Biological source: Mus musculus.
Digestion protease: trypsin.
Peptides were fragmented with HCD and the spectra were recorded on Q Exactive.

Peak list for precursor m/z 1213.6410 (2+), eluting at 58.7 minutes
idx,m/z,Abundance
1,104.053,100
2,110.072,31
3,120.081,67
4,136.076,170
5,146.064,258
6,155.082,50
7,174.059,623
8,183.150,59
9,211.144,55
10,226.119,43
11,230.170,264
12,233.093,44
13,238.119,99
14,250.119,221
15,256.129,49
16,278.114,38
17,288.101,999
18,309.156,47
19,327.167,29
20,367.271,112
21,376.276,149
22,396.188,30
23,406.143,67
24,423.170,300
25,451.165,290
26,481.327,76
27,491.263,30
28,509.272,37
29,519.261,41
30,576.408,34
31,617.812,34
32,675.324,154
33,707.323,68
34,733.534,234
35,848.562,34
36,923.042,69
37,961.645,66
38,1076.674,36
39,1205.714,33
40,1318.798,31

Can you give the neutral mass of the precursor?
Neutral mass: 2425.267 Da; formula: (m/z − 1.00728) × 2.

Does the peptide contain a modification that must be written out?
Yes, the peptide bears acetylation on the N-terminus, a TMT 6/10/11-plex tag on K16 and a TMT 6/10/11-plex tag on K17.

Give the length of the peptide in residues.
It has 17 residues.

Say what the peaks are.
* 288.101 = b2
* 174.059 = b1
* 423.170 = a3
* 451.165 = b3
* 230.170 = intact tag
* 146.064 = a1
* 733.534 = y2
* 250.119 = int. NY-CO
* 136.076 = immonium Y
* 376.276 = y1
* 104.053 = immonium M
* 238.119 = int. PGT-H2O
* 923.042 = y13 2+
* 961.645 = y4
* 155.082 = int. PG
* 256.129 = int. PGT
* 278.114 = int. NY
* 1076.674 = y5
* 848.562 = y3
* 1205.714 = y6
* 1318.798 = y7
* 327.167 = int. PGTA

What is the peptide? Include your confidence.
[Acetyl]-MNYMPGTASLIEDIDK[TMT6plex]K[TMT6plex]
Est. probability: 99%
Alternative assignments: none found

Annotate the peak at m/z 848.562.
That's y3 at m/z 848.562, in other words the last 3 residues (DKK), charge 1+.

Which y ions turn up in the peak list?
y1, y2, y3, y4, y5, y6, y7 and y13.

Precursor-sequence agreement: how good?
That is an error of +1.5 ppm, since the calculated m/z is 1213.6392.